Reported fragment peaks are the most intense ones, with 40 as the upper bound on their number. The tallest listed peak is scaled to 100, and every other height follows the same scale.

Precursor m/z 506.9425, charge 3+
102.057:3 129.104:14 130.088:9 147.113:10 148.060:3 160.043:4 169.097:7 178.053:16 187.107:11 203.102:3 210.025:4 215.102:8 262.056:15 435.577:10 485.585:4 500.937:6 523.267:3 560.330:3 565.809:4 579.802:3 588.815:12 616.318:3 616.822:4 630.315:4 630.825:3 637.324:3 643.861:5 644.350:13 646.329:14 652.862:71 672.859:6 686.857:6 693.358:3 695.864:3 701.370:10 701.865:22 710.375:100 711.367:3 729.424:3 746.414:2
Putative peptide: VDGQRFGQNRTIK, 0.99
Mods: none | Mass error: -0.4 ppm | Source protein: CB1 cannabinoid receptor-interacting protein 1 (CNRIP1, Q96F85) | Position in protein: 27-39
Fragment matches: 710.375: y(12)²⁺ | 652.862: y(11)²⁺ | 701.865: y(12)-NH3²⁺ | 644.350: y(11)-NH3²⁺ | 187.107: a(2) | 147.113: y(1) | 435.577: y(11)³⁺ | 701.370: y(12)-H2O²⁺ | 130.088: y(1)-NH3 | 215.102: b(2) | 686.857: b(12)²⁺ | 500.937: parent-H2O³⁺ | 643.861: y(11)-H2O²⁺ | 630.315: b(11)²⁺

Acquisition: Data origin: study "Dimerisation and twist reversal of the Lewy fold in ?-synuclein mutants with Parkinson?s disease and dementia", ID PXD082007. Sample species: Homo sapiens. Recorded for this sample: material: brain; extract: sarkosyl-insoluble fraction; method: label-free LC-MS/MS, Q Exactive Plus. The proteins had been digested by trypsin. Fragmented by HCD.